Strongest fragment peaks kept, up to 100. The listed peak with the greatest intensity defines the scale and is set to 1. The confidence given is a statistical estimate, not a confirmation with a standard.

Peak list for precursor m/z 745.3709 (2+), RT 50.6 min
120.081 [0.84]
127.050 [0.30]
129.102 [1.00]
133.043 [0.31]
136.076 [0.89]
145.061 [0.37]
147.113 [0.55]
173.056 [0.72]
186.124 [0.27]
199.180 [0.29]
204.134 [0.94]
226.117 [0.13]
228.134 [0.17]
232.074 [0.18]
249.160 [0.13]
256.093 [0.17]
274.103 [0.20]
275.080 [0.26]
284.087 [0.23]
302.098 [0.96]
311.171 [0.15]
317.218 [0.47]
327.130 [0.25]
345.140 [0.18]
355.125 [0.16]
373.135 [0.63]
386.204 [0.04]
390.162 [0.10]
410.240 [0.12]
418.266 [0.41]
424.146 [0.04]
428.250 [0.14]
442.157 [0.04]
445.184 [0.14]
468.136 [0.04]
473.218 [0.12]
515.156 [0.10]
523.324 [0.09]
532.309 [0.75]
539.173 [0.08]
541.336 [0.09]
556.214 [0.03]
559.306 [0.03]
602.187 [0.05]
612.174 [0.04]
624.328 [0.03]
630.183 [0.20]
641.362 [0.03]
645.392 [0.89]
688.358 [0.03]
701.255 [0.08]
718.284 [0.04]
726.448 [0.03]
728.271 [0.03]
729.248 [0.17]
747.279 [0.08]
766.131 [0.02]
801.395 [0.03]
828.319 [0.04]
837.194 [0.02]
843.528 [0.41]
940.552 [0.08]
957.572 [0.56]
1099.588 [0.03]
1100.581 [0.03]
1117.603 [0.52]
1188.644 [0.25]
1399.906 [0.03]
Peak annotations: 147.113 y1, 204.134 y2, 317.218 y3, 418.266 y4, 532.309 y5, 645.392 y6, 843.528 y8, 957.572 y9, 1117.603 y10, 559.306 y10++, 1188.644 y11, 173.056 b2, 302.098 b3, 373.135 b4, 129.102 y1-H2O, 186.124 y2-H2O, 726.448 y7-H2O, 940.552 y9-NH3, 1099.588 y10-H2O, 1100.581 y10-NH3, 284.087 b3-H2O, 355.125 b4-H2O, 515.156 b5-H2O, 630.183 b6-NH3, 728.271 b7-H2O, 729.248 b7-NH3, 828.319 b8-NH3, 145.061 a2, 274.103 a3, 345.140 a4, 228.134 IN internal, 232.074 AC[Carbamidomethyl] internal, 275.080 C[Carbamidomethyl]N internal, 386.204 NTLG internal, 428.250 VINT internal, 445.184 AC[Carbamidomethyl]NV internal, 473.218 C[Carbamidomethyl]NVV internal, 133.043 imm(C(cam))
Match: N[Deamidated]GEAC[Carbamidomethyl]NVVINTLGK, 98%
Modifications: deamidation on N1 and carbamidomethylation on C5 | Formula: C61H104N18O23S | Calculated monoisotopic mass: 1488.7242 Da | Mass error: +2.0 ppm | Matched intensity: 75% | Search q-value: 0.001

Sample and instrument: Sample origin: Capra hircus. Genome-centric metaproteomics of rumen fluid from lactating cattle and goats fed a control diet or a diet supplemented with corn oil and wheat starch, to describe the metabolic niches of rumen protozoa (ciliates) relative to bacteria and their link to methane emission. This dataset holds goat rumen fluid metaproteomes. Experimental condition: material: rumen fluid. Enzyme: trypsin. The experiment used Q Exactive HF as its mass spectrometer.